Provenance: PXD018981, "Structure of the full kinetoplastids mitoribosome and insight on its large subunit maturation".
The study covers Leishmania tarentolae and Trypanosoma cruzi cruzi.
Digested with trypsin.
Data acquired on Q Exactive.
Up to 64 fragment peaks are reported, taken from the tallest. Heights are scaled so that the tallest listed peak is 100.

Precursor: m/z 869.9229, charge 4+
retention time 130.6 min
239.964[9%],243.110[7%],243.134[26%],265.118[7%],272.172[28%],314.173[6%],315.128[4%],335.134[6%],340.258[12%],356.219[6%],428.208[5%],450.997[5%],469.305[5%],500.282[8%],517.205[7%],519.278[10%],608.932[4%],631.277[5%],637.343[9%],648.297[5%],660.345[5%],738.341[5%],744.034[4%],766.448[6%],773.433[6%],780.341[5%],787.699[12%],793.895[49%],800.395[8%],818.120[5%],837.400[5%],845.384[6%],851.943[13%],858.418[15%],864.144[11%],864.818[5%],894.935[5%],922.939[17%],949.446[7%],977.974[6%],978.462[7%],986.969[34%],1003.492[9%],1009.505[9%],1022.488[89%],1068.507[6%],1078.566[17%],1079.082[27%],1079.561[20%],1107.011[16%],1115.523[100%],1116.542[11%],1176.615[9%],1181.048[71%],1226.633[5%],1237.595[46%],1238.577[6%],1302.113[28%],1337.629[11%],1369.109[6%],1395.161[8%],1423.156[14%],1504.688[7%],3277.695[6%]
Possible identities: {"LLLEYGNAELMWAQEEPRNQGAYYHVEPR": "99%"}
Modified residues: none | Molecular formula: C156H230N42O47S | Order not shown by the fragments: G6-N7, P17-Y24, V26-E27, P28-R29
Annotated peaks:
243.110	int. NQ
243.134	int. LE
272.172	y2
314.173	int. AEL
315.128	int. NAE
335.134	int. YGN
340.258	b3
356.219	int. LLE
469.305	b4
500.282	y4
519.278	int. LLEY
637.343	y5
787.699	y19^3+
793.895	y13^2+
858.418	y14^2+
922.939	y15^2+
977.974	y16-H2O^2+
978.462	y16-NH3^2+
986.969	y16^2+
1022.488	y17^2+
1107.011	y18-NH3^2+
1115.523	y18^2+
1181.048	y19^2+
1237.595	y20^2+
1302.113	y21^2+
1337.629	y22^2+
1423.156	y24^2+
1504.688	y25^2+